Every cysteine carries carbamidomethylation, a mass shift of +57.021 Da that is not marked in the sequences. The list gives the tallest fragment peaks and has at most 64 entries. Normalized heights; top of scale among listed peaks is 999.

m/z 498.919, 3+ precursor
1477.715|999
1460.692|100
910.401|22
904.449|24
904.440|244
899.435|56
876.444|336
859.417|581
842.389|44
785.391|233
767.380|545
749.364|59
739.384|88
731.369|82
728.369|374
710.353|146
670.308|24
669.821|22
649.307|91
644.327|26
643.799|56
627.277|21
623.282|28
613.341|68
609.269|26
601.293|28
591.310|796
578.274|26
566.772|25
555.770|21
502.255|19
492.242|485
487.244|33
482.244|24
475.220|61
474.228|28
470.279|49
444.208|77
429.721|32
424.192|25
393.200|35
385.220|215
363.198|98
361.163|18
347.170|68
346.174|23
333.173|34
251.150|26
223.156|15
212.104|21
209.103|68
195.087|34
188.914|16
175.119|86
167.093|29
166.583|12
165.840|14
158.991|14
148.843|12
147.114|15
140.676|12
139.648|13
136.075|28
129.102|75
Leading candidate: RLDNPNGHVETSR
Match confidence: 99%
Modifications: none
Source protein: Protein 4.1 homolog isoform X1 (LOC113494423, A0A7E5VJS5)
Residues: 1238-1250
Measured neutral mass: 1493.735 Da
Matched peaks: 167.093 int. GH-CO, 175.119 y1, 195.087 int. GH, 212.104 int. NP, 346.174 y3-NH3, 347.170 b6-NH3++, 363.198 y3, 385.220 b3, 393.200 y7++, 444.208 b8-NH3++, 474.228 y4-H2O, 475.220 y4-NH3, 492.242 y4, 502.255 b9++, 555.770 y10++, 566.772 b10++, 591.310 y5, 669.821 y12++, 710.353 b6, 728.369 y6, 739.384 a7, 749.364 b7-H2O, 767.380 b7, 785.391 y7, 876.444 a8, 899.435 y8, 904.440 b8

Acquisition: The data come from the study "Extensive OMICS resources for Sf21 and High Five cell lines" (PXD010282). The study covers Spodoptera frugiperda and Trichoplusia ni. Recorded for this sample: strain: High Five; material: cells; extract: tryptic peptides, high pH reversed-phase prefractionated; method: MaxQuant Andromeda peak list, HCD FTMS. The protein sample was treated with trypsin for digestion. The software merged each recognised isotope cluster into one peak at charge 1.